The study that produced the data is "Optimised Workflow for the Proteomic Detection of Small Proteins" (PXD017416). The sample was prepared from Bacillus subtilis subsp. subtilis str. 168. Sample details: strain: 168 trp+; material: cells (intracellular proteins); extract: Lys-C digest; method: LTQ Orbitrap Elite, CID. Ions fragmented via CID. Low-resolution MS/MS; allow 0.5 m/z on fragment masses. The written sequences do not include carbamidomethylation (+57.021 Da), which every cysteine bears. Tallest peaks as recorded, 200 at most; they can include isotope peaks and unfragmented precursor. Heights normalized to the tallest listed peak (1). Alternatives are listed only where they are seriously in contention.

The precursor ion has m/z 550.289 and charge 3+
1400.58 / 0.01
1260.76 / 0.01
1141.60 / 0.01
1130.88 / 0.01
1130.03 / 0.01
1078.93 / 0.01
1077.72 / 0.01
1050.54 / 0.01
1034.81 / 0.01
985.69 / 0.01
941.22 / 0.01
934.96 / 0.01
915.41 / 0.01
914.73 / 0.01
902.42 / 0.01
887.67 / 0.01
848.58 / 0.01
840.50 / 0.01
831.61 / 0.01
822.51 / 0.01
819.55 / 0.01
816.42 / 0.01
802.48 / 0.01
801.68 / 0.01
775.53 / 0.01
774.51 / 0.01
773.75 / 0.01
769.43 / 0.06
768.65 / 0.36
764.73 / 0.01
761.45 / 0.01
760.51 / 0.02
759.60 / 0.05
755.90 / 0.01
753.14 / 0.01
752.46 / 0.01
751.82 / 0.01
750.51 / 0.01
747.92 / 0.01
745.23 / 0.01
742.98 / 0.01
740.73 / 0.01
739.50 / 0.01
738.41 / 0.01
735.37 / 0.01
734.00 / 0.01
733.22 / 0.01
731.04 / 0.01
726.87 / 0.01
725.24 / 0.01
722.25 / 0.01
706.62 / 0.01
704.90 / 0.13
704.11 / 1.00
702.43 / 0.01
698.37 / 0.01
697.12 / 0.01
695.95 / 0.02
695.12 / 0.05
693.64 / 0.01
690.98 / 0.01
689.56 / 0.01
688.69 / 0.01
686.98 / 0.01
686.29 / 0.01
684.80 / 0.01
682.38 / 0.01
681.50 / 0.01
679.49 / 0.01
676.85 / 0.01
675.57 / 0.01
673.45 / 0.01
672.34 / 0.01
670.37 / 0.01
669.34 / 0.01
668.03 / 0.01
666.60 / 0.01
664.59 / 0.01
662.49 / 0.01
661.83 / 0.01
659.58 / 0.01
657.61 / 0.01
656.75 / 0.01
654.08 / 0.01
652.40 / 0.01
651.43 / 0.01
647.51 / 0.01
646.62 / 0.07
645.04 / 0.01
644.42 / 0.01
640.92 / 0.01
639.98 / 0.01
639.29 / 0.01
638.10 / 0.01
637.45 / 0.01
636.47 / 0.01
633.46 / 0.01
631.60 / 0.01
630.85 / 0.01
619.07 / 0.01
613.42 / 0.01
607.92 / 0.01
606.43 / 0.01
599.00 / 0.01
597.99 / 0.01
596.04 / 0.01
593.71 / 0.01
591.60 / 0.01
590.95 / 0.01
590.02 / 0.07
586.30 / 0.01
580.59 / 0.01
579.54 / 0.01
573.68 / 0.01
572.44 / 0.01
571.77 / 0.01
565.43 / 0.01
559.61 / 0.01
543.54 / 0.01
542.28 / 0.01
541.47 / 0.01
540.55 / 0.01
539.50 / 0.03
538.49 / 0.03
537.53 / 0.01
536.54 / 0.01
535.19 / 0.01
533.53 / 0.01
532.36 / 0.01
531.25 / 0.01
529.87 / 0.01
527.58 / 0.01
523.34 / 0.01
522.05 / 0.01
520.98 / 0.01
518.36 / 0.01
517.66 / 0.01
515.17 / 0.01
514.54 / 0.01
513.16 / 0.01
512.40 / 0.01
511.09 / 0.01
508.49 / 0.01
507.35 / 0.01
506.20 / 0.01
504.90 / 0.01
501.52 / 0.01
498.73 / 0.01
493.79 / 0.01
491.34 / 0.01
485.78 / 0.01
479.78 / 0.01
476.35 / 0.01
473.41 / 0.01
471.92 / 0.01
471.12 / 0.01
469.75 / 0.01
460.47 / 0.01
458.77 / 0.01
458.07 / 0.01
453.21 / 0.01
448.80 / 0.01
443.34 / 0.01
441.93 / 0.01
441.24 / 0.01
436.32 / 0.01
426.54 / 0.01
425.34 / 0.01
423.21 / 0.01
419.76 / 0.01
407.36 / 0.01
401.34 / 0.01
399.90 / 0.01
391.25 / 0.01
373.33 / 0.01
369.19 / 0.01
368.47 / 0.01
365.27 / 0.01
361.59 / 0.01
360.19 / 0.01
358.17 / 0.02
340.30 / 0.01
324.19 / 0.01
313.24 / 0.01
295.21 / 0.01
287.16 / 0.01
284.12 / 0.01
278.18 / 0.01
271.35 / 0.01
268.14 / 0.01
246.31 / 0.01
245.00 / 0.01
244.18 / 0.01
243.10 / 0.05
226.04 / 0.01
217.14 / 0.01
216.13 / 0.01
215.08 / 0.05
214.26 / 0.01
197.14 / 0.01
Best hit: IEDLTYLHRMVMK
Probability: 99%
Elemental formula: C73H121N19O20S2
Theoretical neutral mass: 1647.8477 Da
Share of listed intensity explained: 68%
Bond coverage: 4 of 12
Observed mass: 1647.845 Da
Order not shown by the fragments: T5-K13
Peak identities:
a2: 215.08
b2: 243.10
y9++: 590.02
y10++: 646.62
y11-H2O++: 695.12
y11++: 704.11
y12-H2O++: 759.60
y12++: 768.65